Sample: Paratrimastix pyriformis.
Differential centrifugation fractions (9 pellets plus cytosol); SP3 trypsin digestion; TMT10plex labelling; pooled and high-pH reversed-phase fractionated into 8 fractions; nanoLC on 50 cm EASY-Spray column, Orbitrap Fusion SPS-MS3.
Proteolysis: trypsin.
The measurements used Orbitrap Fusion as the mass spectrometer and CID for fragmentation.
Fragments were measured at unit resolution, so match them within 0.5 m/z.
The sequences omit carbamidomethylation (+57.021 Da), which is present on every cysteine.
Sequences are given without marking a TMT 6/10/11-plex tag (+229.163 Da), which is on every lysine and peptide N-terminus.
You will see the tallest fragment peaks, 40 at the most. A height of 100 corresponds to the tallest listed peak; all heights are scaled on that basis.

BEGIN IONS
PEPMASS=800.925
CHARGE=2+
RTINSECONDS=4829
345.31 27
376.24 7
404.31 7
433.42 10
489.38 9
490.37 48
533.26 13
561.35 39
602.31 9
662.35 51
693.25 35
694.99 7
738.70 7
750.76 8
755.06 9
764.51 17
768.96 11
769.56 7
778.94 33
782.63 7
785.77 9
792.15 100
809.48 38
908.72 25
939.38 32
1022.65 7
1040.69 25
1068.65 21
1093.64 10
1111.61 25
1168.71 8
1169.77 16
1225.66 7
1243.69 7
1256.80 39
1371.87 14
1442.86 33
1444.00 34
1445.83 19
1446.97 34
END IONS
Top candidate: DSTCVFTAGGK - almost certain
Modified residues: only the fixed ones; Share of listed intensity explained: 70%; Backbone bonds with an ion: 10 of 10; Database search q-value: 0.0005; Protein match: Autophagy-related protein 27 (PAPYR_4120, A0ABQ8UKJ7); Protein positions: 17-27; Taxon: Paratrimastix pyriformis
Annotated peaks: 792.15 = precursor-H2O 2+, 662.35 = y5, 490.37 = y3, 1256.80 = y10, 561.35 = y4, 809.48 = y6, 693.25 = b4, 939.38 = b6, 345.31 = b1, 908.72 = y7, 1111.61 = b8, 1040.69 = b7, 1068.65 = y8, 764.51 = a5, 1169.77 = y9, 533.26 = b3, 433.42 = y2, 1093.64 = b8-H2O, 1168.71 = b9, 376.24 = y1, 1225.66 = b10, 1022.65 = b7-H2O, 404.31 = a2